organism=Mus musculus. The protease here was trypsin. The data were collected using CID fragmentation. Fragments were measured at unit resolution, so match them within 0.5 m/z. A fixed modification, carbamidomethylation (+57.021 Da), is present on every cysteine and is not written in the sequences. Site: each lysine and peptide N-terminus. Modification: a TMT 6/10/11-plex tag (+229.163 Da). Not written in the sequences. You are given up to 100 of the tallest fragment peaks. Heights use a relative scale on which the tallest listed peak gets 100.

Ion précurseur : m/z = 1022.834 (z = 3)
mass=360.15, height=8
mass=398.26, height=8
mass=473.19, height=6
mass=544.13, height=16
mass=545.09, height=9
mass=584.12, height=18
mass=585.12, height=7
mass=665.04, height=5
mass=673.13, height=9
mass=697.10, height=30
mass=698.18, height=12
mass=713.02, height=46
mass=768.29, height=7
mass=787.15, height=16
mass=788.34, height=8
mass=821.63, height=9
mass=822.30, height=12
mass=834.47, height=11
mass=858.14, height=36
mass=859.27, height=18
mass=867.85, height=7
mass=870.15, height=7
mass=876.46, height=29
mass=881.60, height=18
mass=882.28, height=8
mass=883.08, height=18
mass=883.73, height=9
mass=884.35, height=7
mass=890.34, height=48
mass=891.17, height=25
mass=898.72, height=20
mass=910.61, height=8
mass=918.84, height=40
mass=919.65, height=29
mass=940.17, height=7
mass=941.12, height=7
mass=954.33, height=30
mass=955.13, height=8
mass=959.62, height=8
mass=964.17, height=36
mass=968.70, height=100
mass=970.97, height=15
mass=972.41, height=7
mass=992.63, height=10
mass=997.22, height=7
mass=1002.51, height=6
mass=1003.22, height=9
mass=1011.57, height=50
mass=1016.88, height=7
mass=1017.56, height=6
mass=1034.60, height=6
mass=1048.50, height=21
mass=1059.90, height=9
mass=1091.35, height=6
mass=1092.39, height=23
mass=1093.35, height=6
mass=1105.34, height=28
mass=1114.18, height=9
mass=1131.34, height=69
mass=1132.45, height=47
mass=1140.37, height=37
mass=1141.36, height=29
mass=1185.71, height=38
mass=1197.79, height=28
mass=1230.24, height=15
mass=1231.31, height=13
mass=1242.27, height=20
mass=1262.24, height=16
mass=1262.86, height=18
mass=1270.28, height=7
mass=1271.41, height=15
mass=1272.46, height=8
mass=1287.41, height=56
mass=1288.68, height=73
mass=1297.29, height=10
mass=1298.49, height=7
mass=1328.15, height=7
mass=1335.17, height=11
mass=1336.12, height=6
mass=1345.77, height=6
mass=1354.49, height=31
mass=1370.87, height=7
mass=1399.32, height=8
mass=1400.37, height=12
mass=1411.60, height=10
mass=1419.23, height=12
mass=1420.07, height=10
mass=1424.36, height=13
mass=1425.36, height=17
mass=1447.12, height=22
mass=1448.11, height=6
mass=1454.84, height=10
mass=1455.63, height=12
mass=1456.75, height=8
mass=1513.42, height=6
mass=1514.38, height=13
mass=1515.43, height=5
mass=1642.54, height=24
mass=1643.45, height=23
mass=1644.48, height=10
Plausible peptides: {"PAWLWGAEMGANEHGVCIANEAINAR": 0.99}
Mods: only the fixed ones | Monoisotopic mass: 3065.4803 Da | Intensity explained: 61% | Bonds covered: 19 of 25 | From protein: Secernin-1 (Scrn1, Q9CZC8) | Location: 73-98 | Protein's organism: Mus musculus | Residues whose order the peaks leave open: P1-A2, G6-E8, G10-A11, N24-R26
Peak annotations:
473.19 → y4
544.13 → y5
584.12 → b3
585.12 → b3 M+1
673.13 → y6
697.10 → b4
698.18 → b4 M+1
713.02 → y13(2+)
768.29 → y14-H2O(2+)
787.15 → y7
788.34 → y7 M+1
821.63 → b13(2+)
834.47 → y15(2+)
858.14 → y8
859.27 → y8 M+1
890.34 → b14(2+)
898.72 → y17(2+)
918.84 → b15(2+)
954.33 → y9-NH3
964.17 → y18(2+)
968.70 → b16(2+)
1048.50 → b17(2+)
1092.39 → y21(2+)
1105.34 → b18(2+)
1131.34 → y10
1132.45 → y10 M+1
1140.37 → b8 or b19(2+)
1185.71 → y22(2+)
1242.27 → y23(2+)
1271.41 → b9
1272.46 → b9 M+1
1287.41 → y12
1288.68 → b22-H2O(2+)
1297.29 → b22(2+)
1335.17 → y24(2+)
1354.49 → b23(2+)
1424.36 → y13
1513.42 → b12
1642.54 → b13
1643.45 → b13 M+1